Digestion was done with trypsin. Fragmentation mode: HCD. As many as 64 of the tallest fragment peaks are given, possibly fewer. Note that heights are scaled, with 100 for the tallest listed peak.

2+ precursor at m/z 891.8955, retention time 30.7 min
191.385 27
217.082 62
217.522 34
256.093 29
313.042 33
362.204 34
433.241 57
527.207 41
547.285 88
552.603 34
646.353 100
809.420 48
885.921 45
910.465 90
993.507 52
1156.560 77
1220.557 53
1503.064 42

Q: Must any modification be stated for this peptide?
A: Yes. To be listed: oxidation on M8.

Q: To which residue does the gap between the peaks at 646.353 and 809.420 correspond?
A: The residue mass of tyrosine (Y) is 163.063, which matches the gap of 163.067.

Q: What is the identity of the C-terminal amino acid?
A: Residue: lysine (K).

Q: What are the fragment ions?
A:
- 362.204: y4+
- 433.241: y5+ +A
- 547.285: y6+ +N
- 646.353: y7+ +V
- 809.420: y8+ +Y
- 910.465: y9+ +T
- 1220.557: y11+ +YM(ox)
- 217.082: b2+ +TD
- 993.507: y10-CH4SO+
- 1156.560: y11-CH4SO+
- 256.093: b3-H2O+

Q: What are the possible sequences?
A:
* TDGSTTYM(ox)TYVNAGSAK | very high, 99%

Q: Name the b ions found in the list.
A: b2.

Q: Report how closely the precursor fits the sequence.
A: The theoretical value, m/z 891.8962, yields a relative error of -0.8 ppm.